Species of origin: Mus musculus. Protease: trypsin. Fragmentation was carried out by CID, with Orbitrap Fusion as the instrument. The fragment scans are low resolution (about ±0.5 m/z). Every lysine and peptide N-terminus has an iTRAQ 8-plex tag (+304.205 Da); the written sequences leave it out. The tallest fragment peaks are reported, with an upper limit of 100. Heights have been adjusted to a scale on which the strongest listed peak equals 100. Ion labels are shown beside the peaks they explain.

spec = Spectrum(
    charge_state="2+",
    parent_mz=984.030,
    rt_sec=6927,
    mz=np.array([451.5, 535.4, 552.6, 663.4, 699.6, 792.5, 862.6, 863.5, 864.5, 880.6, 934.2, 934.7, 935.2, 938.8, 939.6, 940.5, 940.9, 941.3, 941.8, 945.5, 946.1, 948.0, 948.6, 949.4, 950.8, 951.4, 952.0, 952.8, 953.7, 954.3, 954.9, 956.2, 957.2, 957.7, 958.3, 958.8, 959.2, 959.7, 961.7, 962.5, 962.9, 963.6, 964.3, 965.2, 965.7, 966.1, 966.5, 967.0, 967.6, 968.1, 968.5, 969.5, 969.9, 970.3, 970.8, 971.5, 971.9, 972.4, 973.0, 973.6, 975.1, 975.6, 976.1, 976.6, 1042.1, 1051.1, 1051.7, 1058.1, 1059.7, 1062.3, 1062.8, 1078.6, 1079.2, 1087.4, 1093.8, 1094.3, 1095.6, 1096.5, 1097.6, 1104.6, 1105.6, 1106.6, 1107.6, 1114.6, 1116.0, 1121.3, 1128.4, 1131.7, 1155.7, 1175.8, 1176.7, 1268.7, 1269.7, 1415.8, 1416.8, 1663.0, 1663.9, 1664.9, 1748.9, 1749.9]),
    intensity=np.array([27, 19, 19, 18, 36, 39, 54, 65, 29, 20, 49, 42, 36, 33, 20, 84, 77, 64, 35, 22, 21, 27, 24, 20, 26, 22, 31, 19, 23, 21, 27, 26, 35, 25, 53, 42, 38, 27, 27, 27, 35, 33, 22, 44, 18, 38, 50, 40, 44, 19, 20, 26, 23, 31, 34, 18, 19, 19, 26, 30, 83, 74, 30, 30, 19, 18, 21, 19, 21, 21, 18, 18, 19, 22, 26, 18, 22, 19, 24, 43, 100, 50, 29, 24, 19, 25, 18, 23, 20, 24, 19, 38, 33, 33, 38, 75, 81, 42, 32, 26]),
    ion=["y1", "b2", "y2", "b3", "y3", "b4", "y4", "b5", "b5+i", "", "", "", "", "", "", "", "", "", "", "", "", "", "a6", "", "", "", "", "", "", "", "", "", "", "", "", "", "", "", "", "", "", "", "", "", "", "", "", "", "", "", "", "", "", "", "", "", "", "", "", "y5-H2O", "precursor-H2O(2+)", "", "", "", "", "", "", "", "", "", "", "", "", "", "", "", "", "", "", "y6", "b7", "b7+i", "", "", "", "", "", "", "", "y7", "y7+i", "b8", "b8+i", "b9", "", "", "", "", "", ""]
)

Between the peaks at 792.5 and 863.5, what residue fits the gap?
Observed 71.0, residue mass 71.0, matched to alanine (A).

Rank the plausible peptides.
TEQEALEYFTK
Certainty: very high, 99%